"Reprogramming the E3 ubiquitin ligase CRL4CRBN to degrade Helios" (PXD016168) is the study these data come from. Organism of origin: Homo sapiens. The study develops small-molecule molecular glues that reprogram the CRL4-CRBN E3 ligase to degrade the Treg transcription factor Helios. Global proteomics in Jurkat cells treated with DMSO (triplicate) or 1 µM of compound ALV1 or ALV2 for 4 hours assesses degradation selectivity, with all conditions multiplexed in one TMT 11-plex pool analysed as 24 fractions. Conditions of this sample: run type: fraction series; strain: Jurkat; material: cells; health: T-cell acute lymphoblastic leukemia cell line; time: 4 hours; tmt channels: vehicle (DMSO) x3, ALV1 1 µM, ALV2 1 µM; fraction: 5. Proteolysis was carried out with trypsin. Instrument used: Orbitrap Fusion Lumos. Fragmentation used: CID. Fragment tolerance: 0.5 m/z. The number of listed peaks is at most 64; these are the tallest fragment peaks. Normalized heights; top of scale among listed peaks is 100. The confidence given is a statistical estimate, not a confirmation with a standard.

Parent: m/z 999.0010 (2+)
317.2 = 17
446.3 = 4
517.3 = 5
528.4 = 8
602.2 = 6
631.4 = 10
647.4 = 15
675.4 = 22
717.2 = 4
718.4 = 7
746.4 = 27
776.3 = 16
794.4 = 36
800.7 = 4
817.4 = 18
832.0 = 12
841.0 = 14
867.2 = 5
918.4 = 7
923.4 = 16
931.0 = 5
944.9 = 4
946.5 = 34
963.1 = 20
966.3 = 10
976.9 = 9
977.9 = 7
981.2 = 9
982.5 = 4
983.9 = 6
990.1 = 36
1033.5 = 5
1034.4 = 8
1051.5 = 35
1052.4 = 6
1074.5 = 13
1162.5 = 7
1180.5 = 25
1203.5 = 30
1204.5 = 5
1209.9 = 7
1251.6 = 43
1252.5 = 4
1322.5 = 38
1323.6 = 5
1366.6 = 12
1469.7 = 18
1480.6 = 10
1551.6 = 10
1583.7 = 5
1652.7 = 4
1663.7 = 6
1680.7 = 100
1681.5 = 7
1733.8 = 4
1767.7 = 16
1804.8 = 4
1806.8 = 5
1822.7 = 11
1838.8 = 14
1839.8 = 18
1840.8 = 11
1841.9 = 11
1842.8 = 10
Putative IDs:
1) [TMT6plex]-SPNFAAEQEYNATVAR - 99%
Modified residues: a TMT 6/10/11-plex tag on the N-terminus
Formula: C84[13C]4H134N23[15N]O29
Backbone bonds with an ion: 14 of 15
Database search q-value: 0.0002
Measured neutral mass: 1995.987 Da
Order not shown by the fragments: V14-A15
Peak identities: 317.2 b1, 446.3 y4, 517.3 y5, 528.4 b3, 631.4 y6, 647.4 a4, 675.4 b4, 718.4 a5, 746.4 b5, 776.3 y7-H2O, 794.4 y7, 817.4 b6, 832.0 y15-H2O++, 841.0 y15++, 918.4 a7, 923.4 y8, 946.5 b7, 990.1 precursor-H2O++, 1033.5 y9-H2O, 1034.4 y9-NH3, 1051.5 y9, 1052.4 y9 M+1, 1074.5 b8, 1162.5 y10-H2O, 1180.5 y10, 1203.5 b9, 1204.5 b9 M+1, 1251.6 y11, 1252.5 y11 M+1, 1322.5 y12, 1323.6 y12 M+1, 1366.6 b10, 1469.7 y13, 1480.6 b11, 1551.6 b12, 1583.7 y14, 1652.7 b13, 1663.7 y15-NH3, 1680.7 y15, 1681.5 y15 M+1, 1733.8 b14-H2O, 1804.8 b15-H2O, 1822.7 b15